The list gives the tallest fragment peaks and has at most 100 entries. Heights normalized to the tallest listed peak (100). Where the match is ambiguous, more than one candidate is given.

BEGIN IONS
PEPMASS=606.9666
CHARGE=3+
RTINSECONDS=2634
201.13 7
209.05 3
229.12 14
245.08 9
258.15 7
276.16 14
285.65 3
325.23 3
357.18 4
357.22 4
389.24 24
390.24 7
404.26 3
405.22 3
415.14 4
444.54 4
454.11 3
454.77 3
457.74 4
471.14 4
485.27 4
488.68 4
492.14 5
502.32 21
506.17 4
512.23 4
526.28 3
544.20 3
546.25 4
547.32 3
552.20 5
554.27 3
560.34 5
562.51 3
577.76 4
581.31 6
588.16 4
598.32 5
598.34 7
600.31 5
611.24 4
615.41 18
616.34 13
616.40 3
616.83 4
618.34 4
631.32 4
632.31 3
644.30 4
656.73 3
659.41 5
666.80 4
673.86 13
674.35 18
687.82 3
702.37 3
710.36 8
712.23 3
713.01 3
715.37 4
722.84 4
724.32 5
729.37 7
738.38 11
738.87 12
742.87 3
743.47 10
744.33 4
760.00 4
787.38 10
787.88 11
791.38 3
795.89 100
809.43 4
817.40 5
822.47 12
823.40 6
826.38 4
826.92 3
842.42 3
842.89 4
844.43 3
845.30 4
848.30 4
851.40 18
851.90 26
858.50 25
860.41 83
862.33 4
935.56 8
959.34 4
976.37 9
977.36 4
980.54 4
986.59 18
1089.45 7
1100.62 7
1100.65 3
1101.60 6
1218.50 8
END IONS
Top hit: VEN[+0.9840]EDMNKDQILLEK, probability 0.85; VENEDMN[+0.9840]KDQILLEK, probability 0.15
Too few site-determining ions to place the modification firmly.
Mods: deamidation on N3
Error: +3.4 ppm
Intensity explained: 57%
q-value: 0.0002
Protein match: Septin-2 (SEPTIN2, Q15019)
Location: 311-325
Organism: Homo sapiens
Neutral mass: 1817.878 Da
Fragment annotation, taking the likeliest candidate: 201.13 is a2, 229.12 is b2, 258.15 is y2-H2O, 276.16 is y2, 357.18 is int(DQI), 389.24 is y3, 485.27 is int(KDQI), 502.32 is y4, 615.41 is y5, 616.34 is y10++, 673.86 is y11++, 729.37 is y12-H2O++, 738.38 is y12++, 738.87 is y12++ isotope, 743.47 is y6, 787.38 is y13-NH3++, 787.88 is y13-NH3++ isotope, 795.89 is y13++, 851.40 is y14-H2O++, 851.90 is y14-NH3++, 858.50 is y7, 860.41 is y14++, 986.59 is y8

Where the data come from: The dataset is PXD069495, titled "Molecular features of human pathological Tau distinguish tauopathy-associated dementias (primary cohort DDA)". The sample material stems from Homo sapiens. The digestion used trypsin. Run on timsTOF Pro.